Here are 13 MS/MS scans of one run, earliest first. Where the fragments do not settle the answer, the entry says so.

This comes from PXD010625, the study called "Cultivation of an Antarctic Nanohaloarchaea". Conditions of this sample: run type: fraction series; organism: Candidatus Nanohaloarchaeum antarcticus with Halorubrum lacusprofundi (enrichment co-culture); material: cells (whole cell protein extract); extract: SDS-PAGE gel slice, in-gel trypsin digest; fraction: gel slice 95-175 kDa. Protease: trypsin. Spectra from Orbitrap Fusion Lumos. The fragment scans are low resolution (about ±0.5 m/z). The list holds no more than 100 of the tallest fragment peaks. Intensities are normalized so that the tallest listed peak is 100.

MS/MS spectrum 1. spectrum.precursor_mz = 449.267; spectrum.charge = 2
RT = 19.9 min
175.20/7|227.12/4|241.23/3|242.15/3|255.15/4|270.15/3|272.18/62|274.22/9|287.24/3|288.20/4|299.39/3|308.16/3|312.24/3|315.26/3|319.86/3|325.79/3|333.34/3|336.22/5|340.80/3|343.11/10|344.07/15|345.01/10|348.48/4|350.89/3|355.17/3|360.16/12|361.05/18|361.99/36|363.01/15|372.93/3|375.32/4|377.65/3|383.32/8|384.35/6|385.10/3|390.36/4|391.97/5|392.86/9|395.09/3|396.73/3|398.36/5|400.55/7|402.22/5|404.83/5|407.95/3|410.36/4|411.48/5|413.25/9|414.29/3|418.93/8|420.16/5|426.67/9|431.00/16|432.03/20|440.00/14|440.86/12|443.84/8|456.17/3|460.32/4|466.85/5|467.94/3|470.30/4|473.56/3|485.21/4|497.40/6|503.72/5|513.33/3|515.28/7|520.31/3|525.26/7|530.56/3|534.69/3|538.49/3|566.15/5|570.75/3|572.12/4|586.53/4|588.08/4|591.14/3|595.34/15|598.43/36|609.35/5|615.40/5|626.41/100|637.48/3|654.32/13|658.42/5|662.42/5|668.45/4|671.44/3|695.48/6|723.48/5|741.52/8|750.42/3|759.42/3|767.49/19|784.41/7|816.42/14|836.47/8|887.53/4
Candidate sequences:
1) ILRNEPR - favoured, 75%
Marked peaks:
y1 175.20
y2 272.18
y4 515.28
y5 671.44
y6 784.41
y6^2 392.86
b2 227.12
b5 626.41
b6 723.48
y5-NH3 654.32
y6-NH3 767.49
b5-NH3 609.35

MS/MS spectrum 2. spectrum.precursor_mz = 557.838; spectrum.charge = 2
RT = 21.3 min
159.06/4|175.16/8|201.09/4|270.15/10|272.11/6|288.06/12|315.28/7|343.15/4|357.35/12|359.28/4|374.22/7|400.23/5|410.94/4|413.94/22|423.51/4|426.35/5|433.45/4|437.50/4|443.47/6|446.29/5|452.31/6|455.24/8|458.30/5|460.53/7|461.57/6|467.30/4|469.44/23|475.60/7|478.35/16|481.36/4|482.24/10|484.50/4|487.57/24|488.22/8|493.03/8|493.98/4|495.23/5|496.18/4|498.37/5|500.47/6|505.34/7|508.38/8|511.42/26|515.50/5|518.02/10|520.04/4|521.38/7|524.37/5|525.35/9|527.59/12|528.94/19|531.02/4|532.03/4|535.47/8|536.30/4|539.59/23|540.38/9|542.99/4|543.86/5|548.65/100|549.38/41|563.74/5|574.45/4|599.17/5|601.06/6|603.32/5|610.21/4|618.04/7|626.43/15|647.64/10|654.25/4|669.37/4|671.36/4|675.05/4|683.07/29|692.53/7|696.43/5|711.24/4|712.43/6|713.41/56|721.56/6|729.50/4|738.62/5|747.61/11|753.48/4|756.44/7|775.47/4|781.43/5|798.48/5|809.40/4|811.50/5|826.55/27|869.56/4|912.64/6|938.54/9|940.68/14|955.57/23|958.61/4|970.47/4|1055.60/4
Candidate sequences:
1) RTQKLEAIR - favoured, 80%
Marked peaks:
y1 175.16
y2 288.06
y3 359.28
y4 488.22
y6 729.50
y8 958.61
b6 756.44
b8 940.68
y2-H2O 270.15
y6-NH3 712.43
b7-H2O 809.40
parent-H2O^2 548.65

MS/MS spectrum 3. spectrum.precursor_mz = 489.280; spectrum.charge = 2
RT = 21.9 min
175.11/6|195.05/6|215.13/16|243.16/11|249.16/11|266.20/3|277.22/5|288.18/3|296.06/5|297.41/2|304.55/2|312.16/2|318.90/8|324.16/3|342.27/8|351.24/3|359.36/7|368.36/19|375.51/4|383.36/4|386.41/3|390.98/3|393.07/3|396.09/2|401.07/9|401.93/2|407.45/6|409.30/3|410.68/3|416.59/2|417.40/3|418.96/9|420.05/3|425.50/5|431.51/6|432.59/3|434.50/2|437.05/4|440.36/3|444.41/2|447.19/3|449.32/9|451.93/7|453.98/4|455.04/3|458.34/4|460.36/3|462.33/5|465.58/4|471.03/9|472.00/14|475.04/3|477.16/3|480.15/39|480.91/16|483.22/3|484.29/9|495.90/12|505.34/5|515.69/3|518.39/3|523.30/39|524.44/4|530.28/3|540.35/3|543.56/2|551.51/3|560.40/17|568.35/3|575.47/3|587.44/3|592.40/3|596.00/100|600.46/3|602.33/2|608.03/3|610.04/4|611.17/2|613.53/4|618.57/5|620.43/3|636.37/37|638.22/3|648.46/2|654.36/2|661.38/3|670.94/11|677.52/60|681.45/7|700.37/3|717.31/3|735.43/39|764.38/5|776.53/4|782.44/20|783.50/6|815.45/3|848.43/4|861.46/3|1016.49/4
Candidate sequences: no peptide assigned

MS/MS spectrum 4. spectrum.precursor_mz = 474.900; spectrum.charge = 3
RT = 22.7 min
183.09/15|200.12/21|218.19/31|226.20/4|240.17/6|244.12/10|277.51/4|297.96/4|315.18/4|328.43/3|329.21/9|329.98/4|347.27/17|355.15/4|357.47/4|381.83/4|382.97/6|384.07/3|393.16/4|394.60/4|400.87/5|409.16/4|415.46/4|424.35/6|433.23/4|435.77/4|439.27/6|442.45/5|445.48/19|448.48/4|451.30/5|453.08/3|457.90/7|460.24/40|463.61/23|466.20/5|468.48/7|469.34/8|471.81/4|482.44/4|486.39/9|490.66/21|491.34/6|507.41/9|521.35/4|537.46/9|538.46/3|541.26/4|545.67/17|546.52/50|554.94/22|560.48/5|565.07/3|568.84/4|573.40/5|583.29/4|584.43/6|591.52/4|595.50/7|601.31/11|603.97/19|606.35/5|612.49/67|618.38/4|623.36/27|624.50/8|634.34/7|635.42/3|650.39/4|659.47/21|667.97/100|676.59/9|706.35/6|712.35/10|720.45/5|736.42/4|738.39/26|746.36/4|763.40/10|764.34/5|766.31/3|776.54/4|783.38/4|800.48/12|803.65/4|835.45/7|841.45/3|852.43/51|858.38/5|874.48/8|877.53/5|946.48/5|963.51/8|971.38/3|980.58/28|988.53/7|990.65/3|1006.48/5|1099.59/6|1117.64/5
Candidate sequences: none found

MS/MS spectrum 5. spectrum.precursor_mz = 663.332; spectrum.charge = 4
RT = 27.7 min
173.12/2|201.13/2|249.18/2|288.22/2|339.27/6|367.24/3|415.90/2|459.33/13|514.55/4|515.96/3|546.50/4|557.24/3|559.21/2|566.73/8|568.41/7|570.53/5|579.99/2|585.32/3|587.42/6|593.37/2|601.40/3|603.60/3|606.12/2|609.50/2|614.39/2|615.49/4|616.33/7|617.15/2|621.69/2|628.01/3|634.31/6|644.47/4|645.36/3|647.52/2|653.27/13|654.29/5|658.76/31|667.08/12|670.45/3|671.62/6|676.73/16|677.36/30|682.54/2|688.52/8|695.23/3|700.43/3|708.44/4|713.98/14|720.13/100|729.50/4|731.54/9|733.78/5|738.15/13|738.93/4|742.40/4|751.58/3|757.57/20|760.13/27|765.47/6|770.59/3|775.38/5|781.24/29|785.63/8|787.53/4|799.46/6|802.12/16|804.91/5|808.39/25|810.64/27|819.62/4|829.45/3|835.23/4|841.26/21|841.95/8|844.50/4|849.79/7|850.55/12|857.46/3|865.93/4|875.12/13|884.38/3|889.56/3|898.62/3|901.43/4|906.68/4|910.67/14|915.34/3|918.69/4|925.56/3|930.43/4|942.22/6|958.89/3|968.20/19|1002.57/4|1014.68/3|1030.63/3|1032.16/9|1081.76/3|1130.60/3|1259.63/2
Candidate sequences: not identified

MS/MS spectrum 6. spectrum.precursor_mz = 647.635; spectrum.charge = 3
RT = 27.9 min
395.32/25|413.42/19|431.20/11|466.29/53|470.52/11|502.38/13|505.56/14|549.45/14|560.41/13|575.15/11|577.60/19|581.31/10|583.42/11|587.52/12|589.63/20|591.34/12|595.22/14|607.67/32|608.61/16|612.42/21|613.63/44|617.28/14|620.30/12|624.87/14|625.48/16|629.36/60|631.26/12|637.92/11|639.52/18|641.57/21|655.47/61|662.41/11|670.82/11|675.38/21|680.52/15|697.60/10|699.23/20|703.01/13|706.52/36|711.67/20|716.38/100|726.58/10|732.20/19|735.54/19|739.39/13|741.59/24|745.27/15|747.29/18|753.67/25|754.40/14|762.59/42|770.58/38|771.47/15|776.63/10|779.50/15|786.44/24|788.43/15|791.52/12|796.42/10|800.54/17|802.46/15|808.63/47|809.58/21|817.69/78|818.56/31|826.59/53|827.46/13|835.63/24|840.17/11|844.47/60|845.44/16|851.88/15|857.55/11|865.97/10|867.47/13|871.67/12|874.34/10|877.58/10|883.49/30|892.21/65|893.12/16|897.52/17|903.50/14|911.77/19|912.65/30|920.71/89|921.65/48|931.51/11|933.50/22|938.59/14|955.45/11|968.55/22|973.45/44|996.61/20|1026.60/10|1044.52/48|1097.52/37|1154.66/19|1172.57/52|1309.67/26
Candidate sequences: unknown

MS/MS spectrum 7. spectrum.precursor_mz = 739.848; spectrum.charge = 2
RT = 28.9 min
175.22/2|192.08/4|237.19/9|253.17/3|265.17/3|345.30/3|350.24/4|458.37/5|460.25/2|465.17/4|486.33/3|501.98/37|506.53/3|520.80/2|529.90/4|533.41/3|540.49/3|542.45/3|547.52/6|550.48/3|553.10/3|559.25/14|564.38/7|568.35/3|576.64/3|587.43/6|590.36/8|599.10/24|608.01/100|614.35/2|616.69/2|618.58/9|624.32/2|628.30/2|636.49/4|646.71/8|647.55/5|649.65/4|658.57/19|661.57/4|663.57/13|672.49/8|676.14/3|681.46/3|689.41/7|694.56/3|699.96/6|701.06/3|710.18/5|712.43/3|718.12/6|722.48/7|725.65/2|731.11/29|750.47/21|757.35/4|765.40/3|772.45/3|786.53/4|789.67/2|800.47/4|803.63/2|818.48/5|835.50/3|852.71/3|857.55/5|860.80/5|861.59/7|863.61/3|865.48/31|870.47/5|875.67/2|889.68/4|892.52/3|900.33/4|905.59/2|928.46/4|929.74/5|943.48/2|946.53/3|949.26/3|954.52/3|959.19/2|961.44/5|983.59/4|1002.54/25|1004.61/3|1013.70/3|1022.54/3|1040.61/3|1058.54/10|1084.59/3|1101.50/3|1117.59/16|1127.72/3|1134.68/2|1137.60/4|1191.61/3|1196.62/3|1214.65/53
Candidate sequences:
1) YTPDHDYELLGR - secure, 99%
Marked peaks:
y1 175.22
y3 345.30
y4 458.37
y5 587.43
y6 750.47
y7 865.48
y8 1002.54
y8^2 501.98
y9 1117.59
y9^2 559.25
y10 1214.65
y10^2 608.01
y11^2 658.57
b2 265.17
b5 614.35
b7 892.52
b9 1134.68
y10-H2O 1196.62
y10-H2O^2 599.10
a2 237.19
parent-H2O^2 731.11

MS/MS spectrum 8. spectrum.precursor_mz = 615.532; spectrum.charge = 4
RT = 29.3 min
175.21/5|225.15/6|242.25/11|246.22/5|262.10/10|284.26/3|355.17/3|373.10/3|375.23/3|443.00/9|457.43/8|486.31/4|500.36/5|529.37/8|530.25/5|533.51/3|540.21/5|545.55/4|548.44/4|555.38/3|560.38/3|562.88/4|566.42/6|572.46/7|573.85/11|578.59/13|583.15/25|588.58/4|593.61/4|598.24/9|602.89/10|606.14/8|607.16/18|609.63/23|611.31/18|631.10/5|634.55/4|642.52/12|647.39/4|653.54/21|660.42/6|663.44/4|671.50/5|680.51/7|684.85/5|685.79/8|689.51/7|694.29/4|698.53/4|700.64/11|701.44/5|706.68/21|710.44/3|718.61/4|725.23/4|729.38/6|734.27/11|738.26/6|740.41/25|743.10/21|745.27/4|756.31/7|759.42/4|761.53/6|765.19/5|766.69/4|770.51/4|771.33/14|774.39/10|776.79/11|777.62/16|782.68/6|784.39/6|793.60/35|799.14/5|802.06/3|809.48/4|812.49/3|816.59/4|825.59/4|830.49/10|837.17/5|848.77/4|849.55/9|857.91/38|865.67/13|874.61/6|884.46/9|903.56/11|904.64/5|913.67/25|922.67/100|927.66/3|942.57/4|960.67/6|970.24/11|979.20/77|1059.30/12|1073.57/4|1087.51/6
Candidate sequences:
1) LQTC[Carbamidomethyl]IEETNSHFDQYRFDR - secure, 99%
Marked peaks:
y1 175.21
y5 756.31
y6 884.46
y6^2 443.00
y8^2 573.85
y9^2 642.52
y10^2 685.79
y11^2 743.10
y12^2 793.60
y12^3 529.37
y13^2 857.91
y14^2 922.67
y15^2 979.20
y16^2 1059.30
y16^3 706.68
b2 242.25
b6 745.27
b5-H2O 598.24
parent-H2O^4 611.31

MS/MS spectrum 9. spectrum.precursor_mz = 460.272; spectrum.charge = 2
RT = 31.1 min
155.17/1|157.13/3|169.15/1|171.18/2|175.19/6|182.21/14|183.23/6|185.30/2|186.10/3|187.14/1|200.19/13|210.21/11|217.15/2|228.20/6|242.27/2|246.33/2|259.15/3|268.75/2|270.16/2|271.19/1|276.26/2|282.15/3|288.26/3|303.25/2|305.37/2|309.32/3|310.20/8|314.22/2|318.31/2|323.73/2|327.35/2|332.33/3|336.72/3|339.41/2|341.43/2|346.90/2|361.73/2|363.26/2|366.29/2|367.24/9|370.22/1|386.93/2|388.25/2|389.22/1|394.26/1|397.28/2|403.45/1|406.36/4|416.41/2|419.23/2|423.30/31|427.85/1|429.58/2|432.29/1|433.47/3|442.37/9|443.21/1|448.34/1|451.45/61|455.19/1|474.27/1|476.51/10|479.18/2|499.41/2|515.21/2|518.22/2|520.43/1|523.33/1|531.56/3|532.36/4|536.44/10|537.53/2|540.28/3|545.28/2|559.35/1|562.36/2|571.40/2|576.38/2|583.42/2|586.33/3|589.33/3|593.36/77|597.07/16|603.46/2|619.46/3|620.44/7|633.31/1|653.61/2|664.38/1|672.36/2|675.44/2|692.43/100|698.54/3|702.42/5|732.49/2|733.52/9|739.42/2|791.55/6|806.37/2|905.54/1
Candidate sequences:
1) QVVGIFTR - secure, 98%
Marked peaks:
y1 175.19
y2 276.26
y3 423.30
y4 536.44
y5 593.36
y6 692.43
y6^2 346.90
y7 791.55
b2 228.20
b3 327.35
y1-H2O 157.13
y3-NH3 406.36
y5-NH3 576.38
y6-NH3 675.44
b2-H2O 210.21
b3-H2O 309.32
b3-NH3 310.20
b4-NH3 367.24
a2 200.19
parent-H2O^2 451.45
y4 M+1 537.53

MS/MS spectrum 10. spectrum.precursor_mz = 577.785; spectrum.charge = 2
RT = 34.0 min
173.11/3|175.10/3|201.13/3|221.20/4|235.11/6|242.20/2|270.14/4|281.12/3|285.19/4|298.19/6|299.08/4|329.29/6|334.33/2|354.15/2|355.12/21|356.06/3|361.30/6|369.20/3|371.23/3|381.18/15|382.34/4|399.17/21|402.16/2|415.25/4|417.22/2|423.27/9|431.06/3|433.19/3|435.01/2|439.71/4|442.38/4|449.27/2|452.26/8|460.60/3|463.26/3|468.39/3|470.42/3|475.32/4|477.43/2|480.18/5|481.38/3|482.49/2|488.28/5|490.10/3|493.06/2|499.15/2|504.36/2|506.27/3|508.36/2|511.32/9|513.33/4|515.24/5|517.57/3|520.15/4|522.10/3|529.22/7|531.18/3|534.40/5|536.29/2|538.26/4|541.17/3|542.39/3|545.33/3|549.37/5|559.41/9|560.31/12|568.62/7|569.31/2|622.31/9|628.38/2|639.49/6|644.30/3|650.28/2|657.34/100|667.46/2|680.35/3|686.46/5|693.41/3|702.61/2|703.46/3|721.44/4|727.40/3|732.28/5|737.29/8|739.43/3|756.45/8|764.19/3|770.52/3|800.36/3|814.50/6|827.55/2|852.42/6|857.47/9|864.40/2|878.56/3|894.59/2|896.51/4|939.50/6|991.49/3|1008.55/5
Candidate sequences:
1) [Gln->pyro-Glu]-QWTVPHFEK - secure, 99%
Marked peaks:
y3 423.27
y4 560.31
y5 657.34
y6 756.45
y7 857.47
b2 298.19
b3 399.17
b6 732.28
b8 1008.55
y6-NH3 739.43
b2-NH3 281.12
b3-H2O 381.18
b8-NH3 991.49
a2 270.14
a3 371.23
b3-H2O M+1 382.34

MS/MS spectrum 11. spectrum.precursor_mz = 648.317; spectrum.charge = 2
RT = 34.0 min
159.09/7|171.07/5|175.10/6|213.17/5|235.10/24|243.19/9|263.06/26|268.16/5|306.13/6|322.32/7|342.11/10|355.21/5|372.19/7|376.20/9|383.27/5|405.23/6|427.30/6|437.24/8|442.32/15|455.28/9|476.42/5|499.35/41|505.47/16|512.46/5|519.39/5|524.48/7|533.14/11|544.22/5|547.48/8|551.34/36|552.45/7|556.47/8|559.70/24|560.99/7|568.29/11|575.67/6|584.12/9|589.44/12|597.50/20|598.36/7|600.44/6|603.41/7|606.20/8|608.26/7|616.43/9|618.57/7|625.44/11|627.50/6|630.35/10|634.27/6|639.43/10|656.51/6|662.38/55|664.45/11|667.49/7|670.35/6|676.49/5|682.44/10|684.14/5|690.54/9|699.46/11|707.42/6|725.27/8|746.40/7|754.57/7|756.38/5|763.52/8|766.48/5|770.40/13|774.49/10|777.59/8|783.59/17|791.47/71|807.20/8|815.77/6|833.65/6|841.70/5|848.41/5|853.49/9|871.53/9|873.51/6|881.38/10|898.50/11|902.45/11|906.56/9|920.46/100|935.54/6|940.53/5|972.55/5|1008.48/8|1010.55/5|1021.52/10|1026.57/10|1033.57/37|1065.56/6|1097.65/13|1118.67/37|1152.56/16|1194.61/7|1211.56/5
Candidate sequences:
1) DFLEEYGPAVR - secure, 98%
Marked peaks:
y1 175.10
y4 442.32
y5 499.35
y6 662.38
y7 791.47
y8 920.46
y9 1033.57
b2 263.06
b3 376.20
b5 634.27
y8-H2O 902.45
a2 235.10
parent-H2O^2 639.43

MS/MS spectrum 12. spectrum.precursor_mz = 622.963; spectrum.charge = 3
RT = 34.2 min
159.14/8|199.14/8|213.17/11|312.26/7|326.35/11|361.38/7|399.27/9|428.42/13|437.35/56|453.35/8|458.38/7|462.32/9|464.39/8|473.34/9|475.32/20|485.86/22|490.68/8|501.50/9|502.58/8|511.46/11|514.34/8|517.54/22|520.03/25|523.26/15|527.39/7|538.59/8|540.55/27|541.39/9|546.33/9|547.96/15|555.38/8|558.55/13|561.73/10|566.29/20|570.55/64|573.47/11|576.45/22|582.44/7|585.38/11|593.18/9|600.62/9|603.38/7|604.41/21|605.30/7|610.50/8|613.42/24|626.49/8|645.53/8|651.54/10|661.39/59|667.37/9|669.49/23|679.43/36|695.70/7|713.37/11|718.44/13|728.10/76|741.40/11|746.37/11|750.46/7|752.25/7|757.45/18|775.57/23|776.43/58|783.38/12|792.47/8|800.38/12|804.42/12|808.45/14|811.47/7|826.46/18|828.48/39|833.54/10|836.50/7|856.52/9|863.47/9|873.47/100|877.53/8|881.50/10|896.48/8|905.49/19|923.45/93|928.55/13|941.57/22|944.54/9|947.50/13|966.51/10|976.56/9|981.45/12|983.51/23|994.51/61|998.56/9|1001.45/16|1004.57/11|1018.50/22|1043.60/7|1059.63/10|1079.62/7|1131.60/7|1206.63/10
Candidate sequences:
1) FRDFIEDAPDWNVSR - secure, 98%
Marked peaks:
y3 361.38
y4 475.32
y5 661.39
y6 776.43
y7 873.47
y7^2 437.35
y8 944.54
y9 1059.63
y11^2 651.54
b4 566.29
b5 679.43
b6 808.45
b7 923.45
b7^2 462.32
b8 994.51
b9^2 546.33
b10 1206.63
b7-H2O 905.49
Imm-W 159.14

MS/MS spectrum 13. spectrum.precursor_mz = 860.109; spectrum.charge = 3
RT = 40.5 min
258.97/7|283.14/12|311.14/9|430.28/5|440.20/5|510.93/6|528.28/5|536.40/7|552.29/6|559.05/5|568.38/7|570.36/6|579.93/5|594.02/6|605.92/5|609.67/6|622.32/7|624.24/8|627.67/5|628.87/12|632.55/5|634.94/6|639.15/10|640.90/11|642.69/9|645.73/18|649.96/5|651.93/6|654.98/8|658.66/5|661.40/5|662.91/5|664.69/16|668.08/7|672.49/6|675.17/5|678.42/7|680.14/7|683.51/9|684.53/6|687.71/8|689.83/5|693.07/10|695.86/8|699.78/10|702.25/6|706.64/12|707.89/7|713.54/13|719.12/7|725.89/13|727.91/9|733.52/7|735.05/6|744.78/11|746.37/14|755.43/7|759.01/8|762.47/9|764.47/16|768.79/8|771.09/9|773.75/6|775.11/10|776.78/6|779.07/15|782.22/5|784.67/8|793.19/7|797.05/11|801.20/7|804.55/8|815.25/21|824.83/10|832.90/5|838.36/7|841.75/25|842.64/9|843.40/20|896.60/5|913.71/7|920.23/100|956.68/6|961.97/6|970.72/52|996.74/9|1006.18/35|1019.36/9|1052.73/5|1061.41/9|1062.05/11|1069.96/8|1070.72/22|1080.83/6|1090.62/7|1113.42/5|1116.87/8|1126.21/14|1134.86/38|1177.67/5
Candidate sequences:
1) YFEQATPITVIEDLDLGSRPASR - secure, 99%
Marked peaks:
y4 430.28
y8 843.40
y11^2 594.02
y14^2 764.47
y15^2 815.25
y17^2 920.23
y18^2 970.72
y19^2 1006.18
y21^2 1134.86
b2 311.14
b3 440.20
b5 639.15
a2 283.14